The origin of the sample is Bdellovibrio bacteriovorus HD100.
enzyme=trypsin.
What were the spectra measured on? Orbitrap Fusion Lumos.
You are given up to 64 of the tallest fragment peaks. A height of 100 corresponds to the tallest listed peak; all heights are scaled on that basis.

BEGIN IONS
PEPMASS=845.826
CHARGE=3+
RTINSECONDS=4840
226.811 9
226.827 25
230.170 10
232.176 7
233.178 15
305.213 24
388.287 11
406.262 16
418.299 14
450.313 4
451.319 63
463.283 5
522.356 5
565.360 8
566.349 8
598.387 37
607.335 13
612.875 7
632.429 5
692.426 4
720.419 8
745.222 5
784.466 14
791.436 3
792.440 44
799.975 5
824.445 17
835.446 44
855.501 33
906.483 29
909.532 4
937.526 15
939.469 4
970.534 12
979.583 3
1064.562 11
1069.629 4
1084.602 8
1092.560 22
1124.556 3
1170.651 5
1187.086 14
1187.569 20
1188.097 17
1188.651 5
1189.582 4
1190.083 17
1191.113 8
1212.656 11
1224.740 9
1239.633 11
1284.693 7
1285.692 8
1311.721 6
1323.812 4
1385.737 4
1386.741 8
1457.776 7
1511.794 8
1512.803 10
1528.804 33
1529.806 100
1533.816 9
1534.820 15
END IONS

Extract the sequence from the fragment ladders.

The precursor m/z of 845.826 at charge 3+ translates to a neutral mass of 2534.456 Da.

With water plus a proton (19.018) as the starting point, the y ladder from the C-terminus reads:
y1 451.319: +432.301 = K(+304.21)
y2 566.349: +115.030 = D
y4 792.440: +226.091 = a gap (could be E + P, in either order)
y5 1224.740: +432.300 = K(+304.21)
y6 1323.812: +99.072 = V
Between the last y ion and the whole peptide (MH+): 1211.65 = a stretch that the mass alone does not identify

Beginning at a proton (1.007), read the b ions from the N-terminus:
b1 418.299: +417.292 = L/I with the terminal +304.21
b? 824.445: +406.146 = a stretch that the mass alone does not identify
b? 937.526: +113.081 = L/I
b? 1084.602: +147.076 = F
b? 1212.656: +128.054 = Q
b? 1311.721: +99.065 = V

Partial sequence: [TMTpro]-L{406.146}LFQVK[TMTpro]{226.091}DK[TMTpro]. Any L could be I.

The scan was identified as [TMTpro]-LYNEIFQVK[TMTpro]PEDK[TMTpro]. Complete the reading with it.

406.146: YNE, 406.149 by calculation
226.091: PE, 226.095 by calculation
Its calculated mass is 2534.457 Da, and the precursor gives 2534.456.

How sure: near certain
Identified fragments: y1+ at 451.32, y2+ at 566.35, y4+ at 792.44, y5+ at 1224.74, y5++ at 612.88, y6+ at 1323.81, y8++ at 799.98, b1+ at 418.30, b4+ at 824.45, b5+ at 937.53, b6+ at 1084.60, b7+ at 1212.66, b8+ at 1311.72, a5+ at 909.53, tag ion at 305.21